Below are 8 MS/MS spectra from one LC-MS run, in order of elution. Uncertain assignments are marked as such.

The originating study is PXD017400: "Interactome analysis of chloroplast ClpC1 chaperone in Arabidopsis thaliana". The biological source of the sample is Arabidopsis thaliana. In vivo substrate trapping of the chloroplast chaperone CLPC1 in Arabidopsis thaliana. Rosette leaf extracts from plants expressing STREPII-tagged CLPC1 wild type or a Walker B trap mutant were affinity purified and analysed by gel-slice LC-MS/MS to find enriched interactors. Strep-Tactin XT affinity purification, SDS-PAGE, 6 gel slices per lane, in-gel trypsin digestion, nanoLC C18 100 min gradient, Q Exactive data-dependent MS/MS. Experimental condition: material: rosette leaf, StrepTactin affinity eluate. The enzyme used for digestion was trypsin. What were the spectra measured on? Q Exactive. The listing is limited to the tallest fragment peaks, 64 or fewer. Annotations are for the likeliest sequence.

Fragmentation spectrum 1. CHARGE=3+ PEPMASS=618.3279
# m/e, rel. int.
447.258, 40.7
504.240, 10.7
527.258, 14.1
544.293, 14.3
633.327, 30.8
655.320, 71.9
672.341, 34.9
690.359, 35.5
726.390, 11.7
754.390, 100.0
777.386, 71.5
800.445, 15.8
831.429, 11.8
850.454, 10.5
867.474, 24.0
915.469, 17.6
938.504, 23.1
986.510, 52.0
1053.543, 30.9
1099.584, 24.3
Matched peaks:
- 672.341: y6
- 800.445: y7
- 915.469: y8
- 986.510: y9
- 1099.584: y10
- 527.258: b4
- 655.320: b5
- 754.390: b6
- 867.474: b7
- 938.504: b8
- 1053.543: b9
- 850.454: b7-NH3
- 726.390: a6
Hits:
* HIEFQVLADKFGNVVH | 0.90

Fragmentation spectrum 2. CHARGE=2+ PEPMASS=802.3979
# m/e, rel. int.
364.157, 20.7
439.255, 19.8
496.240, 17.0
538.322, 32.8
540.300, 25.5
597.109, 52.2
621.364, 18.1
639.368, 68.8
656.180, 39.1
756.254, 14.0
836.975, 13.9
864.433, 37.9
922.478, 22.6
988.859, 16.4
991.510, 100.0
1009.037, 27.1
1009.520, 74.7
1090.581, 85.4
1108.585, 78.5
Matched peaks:
- 538.322: b5
- 639.368: b6
- 922.478: b9
- 1009.520: b10
- 1108.585: b11
- 621.364: b6-H2O
- 991.510: b10-H2O
- 1090.581: b11-H2O
- 439.255: internal PVLE
- 540.300: internal PVLET
Hits:
* VPVLETPEGSVFESN | 0.85

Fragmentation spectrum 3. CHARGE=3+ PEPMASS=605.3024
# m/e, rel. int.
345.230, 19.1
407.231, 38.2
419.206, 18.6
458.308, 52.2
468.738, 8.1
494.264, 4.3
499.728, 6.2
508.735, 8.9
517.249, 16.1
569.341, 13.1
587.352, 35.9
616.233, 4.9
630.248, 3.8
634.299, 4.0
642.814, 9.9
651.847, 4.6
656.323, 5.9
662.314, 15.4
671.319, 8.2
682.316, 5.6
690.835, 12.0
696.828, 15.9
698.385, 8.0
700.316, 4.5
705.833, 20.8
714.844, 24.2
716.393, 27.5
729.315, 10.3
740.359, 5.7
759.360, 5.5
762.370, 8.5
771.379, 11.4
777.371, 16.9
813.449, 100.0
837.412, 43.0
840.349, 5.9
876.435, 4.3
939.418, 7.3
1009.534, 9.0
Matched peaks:
- 345.230: y3
- 458.308: y4
- 587.352: y5
- 740.359: y6
- 837.412: y7
- 419.206: y7^2
- 468.738: y8^2
- 642.814: y11^2
- 569.341: y5-H2O
- 517.249: y9-NH3^2
- 634.299: y11-NH3^2
Hits:
* EVLSTSFNVPEELLGR, carrying an aluminium ion in place of three protons (+23.958 Da) at an undetermined site | 0.40

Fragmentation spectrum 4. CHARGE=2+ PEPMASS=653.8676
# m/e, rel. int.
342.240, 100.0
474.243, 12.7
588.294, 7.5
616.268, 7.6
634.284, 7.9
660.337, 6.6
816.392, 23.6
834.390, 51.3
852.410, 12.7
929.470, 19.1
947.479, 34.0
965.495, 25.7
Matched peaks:
- 342.240: y3
- 588.294: b6
- 852.410: b8
- 965.495: b9
- 834.390: b8-H2O
- 947.479: b9-H2O
Hits:
* VTSVNSYTLPIL | 0.85

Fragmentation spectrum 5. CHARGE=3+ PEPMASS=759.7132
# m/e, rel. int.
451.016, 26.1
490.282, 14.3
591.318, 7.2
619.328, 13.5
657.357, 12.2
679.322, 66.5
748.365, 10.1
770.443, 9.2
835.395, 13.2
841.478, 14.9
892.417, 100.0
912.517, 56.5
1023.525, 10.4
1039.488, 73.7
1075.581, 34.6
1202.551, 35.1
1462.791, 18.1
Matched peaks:
- 490.282: y4
- 619.328: y5
- 748.365: y6
- 835.395: y7
- 892.417: y8
- 1039.488: y9
- 1202.551: y10
- 657.357: b6
- 770.443: b7
- 841.478: b8
- 912.517: b9
- 1075.581: b10
Hits:
* SELAK(cam)ALAAYYFGSEEAMIR | 0.45
* SE(cam)LAKALAAYYFGSEEAMIR | 0.15
* (cam)-SELAKALAAYYFGSEEAMIR | 0.10
The fragments leave the site open.

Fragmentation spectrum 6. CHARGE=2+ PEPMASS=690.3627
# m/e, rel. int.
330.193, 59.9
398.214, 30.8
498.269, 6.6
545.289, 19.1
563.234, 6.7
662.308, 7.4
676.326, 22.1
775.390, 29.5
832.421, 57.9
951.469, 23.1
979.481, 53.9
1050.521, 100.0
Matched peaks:
- 398.214: b3
- 545.289: b4
- 676.326: b5
- 775.390: b6
- 832.421: b7
- 979.481: b8
- 1050.521: b9
Hits:
* LHFFMVGFAPLT | 0.99

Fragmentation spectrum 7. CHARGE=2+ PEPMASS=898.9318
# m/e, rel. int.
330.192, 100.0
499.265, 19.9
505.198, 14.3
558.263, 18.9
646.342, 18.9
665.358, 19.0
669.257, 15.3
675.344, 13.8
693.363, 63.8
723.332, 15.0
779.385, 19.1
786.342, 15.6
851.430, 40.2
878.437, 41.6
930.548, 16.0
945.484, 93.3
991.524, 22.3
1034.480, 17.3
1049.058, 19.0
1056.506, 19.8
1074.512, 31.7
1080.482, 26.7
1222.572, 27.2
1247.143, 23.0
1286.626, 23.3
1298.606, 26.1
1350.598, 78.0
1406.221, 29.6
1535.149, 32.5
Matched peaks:
- 499.265: y4
- 646.342: y5
- 945.484: y8
- 1074.512: y9
- 1350.598: y11
- 723.332: b6
- 1298.606: b11
- 1056.506: y9-H2O
- 505.198: internal VEM(ox)E
- 693.363: internal PTTFFV
Hits:
* FSLVEM(ox)EPTTFFVPH | 0.85

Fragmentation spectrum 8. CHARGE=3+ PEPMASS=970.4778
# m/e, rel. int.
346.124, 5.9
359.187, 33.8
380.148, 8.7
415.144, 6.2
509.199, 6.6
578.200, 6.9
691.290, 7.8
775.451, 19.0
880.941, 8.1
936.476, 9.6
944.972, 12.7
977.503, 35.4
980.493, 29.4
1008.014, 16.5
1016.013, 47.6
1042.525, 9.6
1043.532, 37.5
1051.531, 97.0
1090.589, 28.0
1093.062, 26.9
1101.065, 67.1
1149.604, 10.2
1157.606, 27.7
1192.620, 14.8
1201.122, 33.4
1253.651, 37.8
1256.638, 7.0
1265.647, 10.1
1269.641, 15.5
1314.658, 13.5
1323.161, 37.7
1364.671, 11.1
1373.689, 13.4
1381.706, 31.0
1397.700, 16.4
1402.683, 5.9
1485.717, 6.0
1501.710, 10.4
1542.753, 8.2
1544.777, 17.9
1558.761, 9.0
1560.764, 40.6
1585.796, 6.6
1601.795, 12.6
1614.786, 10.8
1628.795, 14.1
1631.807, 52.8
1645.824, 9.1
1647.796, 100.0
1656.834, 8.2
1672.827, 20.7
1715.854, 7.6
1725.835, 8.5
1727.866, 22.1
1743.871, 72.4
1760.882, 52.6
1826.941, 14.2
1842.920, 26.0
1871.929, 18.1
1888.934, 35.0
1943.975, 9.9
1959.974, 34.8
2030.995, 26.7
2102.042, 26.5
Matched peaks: none made
Hits: unassigned